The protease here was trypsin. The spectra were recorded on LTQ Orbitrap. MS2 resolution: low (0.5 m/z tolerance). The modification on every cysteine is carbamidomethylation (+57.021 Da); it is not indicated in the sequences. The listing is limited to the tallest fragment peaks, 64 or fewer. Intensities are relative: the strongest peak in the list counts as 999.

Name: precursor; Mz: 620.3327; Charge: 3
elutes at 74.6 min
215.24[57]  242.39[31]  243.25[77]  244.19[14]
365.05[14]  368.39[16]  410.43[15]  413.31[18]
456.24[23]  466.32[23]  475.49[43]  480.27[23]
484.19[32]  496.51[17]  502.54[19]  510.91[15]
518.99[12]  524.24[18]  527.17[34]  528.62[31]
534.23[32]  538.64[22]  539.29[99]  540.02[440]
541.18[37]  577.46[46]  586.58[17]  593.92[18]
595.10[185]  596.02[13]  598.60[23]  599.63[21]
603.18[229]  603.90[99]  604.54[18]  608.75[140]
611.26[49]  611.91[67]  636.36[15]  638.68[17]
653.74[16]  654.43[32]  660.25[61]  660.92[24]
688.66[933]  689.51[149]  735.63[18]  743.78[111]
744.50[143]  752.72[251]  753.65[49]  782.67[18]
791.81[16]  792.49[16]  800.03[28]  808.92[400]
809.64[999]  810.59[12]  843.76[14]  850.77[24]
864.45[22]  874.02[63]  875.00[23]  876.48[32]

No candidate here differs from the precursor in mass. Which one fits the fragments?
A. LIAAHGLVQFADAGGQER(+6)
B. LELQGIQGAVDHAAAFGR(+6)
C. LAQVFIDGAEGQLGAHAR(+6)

B, namely LELQGIQGAVDHAAAFGR(+6).

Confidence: 0.99
Peaks accounted for: 527.17 -> y5, 539.29 -> y11 2+, 603.18 -> y12 2+, 688.66 -> y14 2+, 752.72 -> y15 2+, 808.92 -> y16 2+, 540.02 -> y16 3+, 484.19 -> b4, 654.43 -> b6, 743.78 -> y15-NH3 2+ or y15-H2O 2+